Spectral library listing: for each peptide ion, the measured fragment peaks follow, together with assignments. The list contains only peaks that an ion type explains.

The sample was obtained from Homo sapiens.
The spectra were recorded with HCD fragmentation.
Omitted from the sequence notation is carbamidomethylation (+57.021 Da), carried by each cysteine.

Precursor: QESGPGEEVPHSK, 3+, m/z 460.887
127.087 2 internal GP-CO
129.103 4 y1-H2O
145.061 2 internal SG
147.114 3 y1
155.082 6 internal GP
187.072 3 internal GE
212.105 3 internal GPG
225.100 3 internal HS
230.115 4 a2
234.146 13 y2
234.633 10 y4^2
235.119 42 internal PH
240.097 4 b2-H2O
241.083 19 b2-NH3
258.109 4 b2
284.125 5 internal PGE
322.154 4 internal PHS
328.116 4 b3-NH3
339.683 3 y6-H2O^2
346.176 4 y10^3
371.206 14 y3
384.154 25 b4-H2O
402.166 9 b4
413.168 9 internal PGEE
450.247 12 y4-H2O
468.258 100 y4
481.243 6 y9-H2O^2
490.249 34 y9^2
512.238 5 internal PGEEV
518.762 3 y10^2
538.228 20 b6-H2O
539.214 10 b6-NH3
562.273 4 y11^2
567.327 18 y5
667.272 16 b7-H2O
678.358 10 y6-H2O
685.288 10 b7
696.371 21 y6
796.316 23 b8-H2O
797.308 12 b8-NH3
814.333 4 b8
825.407 4 y7
882.429 15 y8
Certainty: very high, 99%

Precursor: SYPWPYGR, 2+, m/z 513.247
136.075 5 imm Y
159.091 3 imm W
175.119 2 y1
223.107 46 a2
232.140 1 y2
233.128 1 internal YP-CO
246.631 2 y4^2
251.102 5 b2
256.144 28 internal PW-CO
261.123 1 internal YP
284.139 32 internal PW
331.156 2 y5-NH3^2
339.671 2 y5^2
388.197 16 y6^2
395.204 2 y3
474.242 2 y4-H2O
475.229 5 y4-NH3
492.256 100 y4
678.334 12 y5
758.361 1 y6-NH3
775.386 45 y6
Certainty: very high, 99%